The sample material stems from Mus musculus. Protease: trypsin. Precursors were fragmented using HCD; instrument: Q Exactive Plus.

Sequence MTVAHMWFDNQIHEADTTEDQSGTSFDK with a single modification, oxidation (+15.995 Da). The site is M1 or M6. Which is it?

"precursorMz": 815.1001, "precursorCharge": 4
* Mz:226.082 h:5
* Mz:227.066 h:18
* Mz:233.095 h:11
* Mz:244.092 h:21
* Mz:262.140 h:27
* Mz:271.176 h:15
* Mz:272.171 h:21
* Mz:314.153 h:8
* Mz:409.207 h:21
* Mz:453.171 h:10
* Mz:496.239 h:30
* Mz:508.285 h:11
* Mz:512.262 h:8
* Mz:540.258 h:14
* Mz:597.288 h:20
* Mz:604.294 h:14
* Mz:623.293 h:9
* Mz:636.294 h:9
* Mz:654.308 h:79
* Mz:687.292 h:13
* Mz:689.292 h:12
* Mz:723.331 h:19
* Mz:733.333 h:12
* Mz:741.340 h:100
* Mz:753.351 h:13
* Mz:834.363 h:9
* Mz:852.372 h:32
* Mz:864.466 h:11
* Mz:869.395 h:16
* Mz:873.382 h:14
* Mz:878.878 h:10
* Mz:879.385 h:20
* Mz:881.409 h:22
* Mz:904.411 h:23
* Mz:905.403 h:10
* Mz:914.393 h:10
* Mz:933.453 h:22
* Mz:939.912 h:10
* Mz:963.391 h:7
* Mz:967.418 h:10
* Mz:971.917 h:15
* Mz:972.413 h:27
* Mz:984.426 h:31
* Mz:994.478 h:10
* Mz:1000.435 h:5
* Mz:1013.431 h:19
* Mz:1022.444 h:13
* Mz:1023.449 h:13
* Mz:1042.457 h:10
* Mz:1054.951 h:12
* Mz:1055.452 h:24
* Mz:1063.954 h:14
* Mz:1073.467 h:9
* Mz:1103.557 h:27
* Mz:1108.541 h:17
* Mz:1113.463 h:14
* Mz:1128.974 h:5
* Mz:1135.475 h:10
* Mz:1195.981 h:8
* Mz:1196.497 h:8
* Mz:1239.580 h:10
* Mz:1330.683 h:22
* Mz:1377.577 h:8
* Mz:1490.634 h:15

With the modification on M6 there is a fit to b2 at 233.095 and b5 at 540.258; with it on M1 there is not. The site is M6: MTVAHM[Oxidation]WFDNQIHEADTTEDQSGTSFDK.

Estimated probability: 99%
Peaks accounted for:
* 233.095 = b2
* 244.092 = DQ internal
* 262.140 = y2
* 314.153 = b3-H2O
* 409.207 = y3
* 453.171 = HEAD internal
* 496.239 = y4
* 512.262 = a5
* 540.258 = b5
* 597.288 = y5
* 623.293 = b6-CH4SO
* 636.294 = y6-H2O
* 654.308 = y6
* 687.292 = b6
* 689.292 = b11^2
* 723.331 = y7-H2O
* 741.340 = y7
* 852.372 = y8-NH3
* 869.395 = y8
* 873.382 = b7
* 878.878 = b14^2
* 879.385 = b14^2 13C
* 905.403 = b15-H2O^2
* 914.393 = b15^2
* 963.391 = b16-NH3^2
* 971.917 = b16^2
* 972.413 = b16^2 13C
* 984.426 = y9
* 1013.431 = b17-H2O^2
* 1022.444 = b17^2
* 1063.954 = b18-H2O^2
* 1113.463 = y10
* 1128.974 = b19-NH3^2
* 1135.475 = b9
* 1196.497 = y11-H2O
* 1377.577 = b11
* 1490.634 = b12